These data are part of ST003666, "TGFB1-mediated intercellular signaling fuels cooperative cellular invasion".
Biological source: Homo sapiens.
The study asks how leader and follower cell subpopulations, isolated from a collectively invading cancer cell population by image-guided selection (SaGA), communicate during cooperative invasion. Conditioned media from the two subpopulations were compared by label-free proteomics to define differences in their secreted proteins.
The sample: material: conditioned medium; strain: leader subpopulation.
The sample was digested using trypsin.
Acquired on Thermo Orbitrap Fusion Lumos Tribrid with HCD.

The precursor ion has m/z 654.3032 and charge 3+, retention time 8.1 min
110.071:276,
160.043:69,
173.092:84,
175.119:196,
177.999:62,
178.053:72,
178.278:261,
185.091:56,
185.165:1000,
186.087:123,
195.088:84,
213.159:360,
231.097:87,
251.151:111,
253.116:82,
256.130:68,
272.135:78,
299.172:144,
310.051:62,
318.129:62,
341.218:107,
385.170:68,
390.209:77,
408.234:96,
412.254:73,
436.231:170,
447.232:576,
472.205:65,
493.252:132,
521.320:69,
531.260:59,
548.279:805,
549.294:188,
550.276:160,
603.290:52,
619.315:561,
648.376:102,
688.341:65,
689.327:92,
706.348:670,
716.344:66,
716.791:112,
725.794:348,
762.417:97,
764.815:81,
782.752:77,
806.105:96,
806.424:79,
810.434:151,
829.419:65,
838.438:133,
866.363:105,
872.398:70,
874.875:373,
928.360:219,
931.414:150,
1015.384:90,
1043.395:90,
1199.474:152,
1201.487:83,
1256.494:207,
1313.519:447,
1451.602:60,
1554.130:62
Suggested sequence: VLGQLHGGPSSC[Cysteinyl]SATGTNR, probability 90%
Modifications: cysteinylation on C12
Molecular formula: C77H129N27O29S2
Calculated mass: 1959.8891 Da
Precursor error: -0.7 ppm
Matched intensity: 74%
Bond coverage: 14 of 18
Protein's organism: Achromobacter lyticus
Ions assigned:
* 110.07 = imm(H)
* 173.09 = int(AT)
* 175.12 = y1
* 185.09 = int(PS)
* 185.17 = a2
* 186.09 = int(GQ)
* 195.09 = int(HG)
* 213.16 = b2
* 251.15 = int(LH)
* 272.14 = y2-17
* 299.17 = int(LGQ)
* 310.05 = int(SC[Cysteinyl])
* 390.21 = y3
* 412.25 = int(LGQL)
* 436.23 = int(GQLH)
* 447.23 = y4
* 548.28 = y5
* 619.32 = y6
* 648.38 = b6
* 688.34 = y7-18
* 689.33 = y7-17
* 706.35 = y7
* 716.79 = y14-18(2+)
* 725.79 = y14(2+)
* 762.42 = b8
* 866.36 = y17-17(2+)
* 874.88 = y17(2+)
* 928.36 = y8
* 931.41 = y18(2+)
* 1015.38 = y9
* 1199.47 = y11
* 1256.49 = y12
* 1313.52 = y13